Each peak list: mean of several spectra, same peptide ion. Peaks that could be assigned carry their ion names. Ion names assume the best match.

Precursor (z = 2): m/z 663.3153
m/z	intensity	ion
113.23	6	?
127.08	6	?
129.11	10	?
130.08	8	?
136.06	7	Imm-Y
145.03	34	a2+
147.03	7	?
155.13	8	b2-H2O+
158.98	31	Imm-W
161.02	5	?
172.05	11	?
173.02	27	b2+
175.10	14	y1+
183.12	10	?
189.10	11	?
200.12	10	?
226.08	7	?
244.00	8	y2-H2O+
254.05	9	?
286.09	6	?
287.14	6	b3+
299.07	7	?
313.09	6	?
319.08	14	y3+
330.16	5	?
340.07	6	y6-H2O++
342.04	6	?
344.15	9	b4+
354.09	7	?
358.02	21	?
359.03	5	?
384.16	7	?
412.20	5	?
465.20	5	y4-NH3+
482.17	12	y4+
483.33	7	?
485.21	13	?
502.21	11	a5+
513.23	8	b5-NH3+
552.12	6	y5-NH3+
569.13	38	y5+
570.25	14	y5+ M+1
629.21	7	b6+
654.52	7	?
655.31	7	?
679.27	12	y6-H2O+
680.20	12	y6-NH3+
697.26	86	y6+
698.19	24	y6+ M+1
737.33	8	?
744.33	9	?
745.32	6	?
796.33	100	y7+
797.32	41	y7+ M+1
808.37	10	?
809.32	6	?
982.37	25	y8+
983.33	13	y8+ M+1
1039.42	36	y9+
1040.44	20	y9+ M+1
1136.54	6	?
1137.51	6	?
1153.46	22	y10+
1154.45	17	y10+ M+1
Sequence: TANGWVQSYGSR [confident, 99%]
Modifications: none
Formula: C57H84N18O19
Intensity explained: 72%
Cleavages seen: 9 of 11

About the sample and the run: Species: Zea mays. Fragmentation by HCD. Fragment m/z values are accurate only to about 0.5.